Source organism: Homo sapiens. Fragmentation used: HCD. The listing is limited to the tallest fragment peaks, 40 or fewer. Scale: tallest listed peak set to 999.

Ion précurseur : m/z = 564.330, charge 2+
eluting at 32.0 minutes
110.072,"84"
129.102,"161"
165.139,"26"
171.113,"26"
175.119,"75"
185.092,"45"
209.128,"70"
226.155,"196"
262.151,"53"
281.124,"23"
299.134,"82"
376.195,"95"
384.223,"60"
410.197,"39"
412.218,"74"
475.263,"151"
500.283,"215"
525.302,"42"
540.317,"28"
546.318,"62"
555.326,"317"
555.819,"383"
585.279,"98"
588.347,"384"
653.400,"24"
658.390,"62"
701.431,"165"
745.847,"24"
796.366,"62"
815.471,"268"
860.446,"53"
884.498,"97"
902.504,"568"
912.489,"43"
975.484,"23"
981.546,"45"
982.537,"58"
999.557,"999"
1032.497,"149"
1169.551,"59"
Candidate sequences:
#1 KPSNILVNSR, probability 0.99
Modified residues: none | Formula: C48H86N16O15 | Explained intensity: 81% | Bonds covered: 9 of 9 | Observed mass: 1126.645 Da | Order taken from the database: none
Ions assigned:
110.072,"84" (unassigned)
129.102,"161" (unassigned)
165.139,"26" (unassigned)
171.113,"26" (unassigned)
175.119,"75" (y1)
185.092,"45" (PS internal)
209.128,"70" (b2-NH3)
226.155,"196" (b2)
262.151,"53" (y2)
281.124,"23" (PSN-H2O internal)
299.134,"82" (PSN internal)
376.195,"95" (y3)
384.223,"60" (unassigned)
410.197,"39" (unassigned)
412.218,"74" (PSNI internal)
475.263,"151" (y4)
500.283,"215" (y9(2+))
525.302,"42" (PSNIL internal)
540.317,"28" (b5)
546.318,"62" (unassigned)
555.326,"317" (p-H2O(2+))
555.819,"383" (p-NH3(2+))
585.279,"98" (unassigned)
588.347,"384" (y5)
653.400,"24" (b6)
658.390,"62" (unassigned)
701.431,"165" (y6)
745.847,"24" (unassigned)
796.366,"62" (unassigned)
815.471,"268" (y7)
860.446,"53" (unassigned)
884.498,"97" (y8-H2O)
902.504,"568" (y8)
912.489,"43" (unassigned)
975.484,"23" (unassigned)
981.546,"45" (y9-H2O)
982.537,"58" (y9-NH3)
999.557,"999" (y9)
1032.497,"149" (unassigned)
1169.551,"59" (unassigned)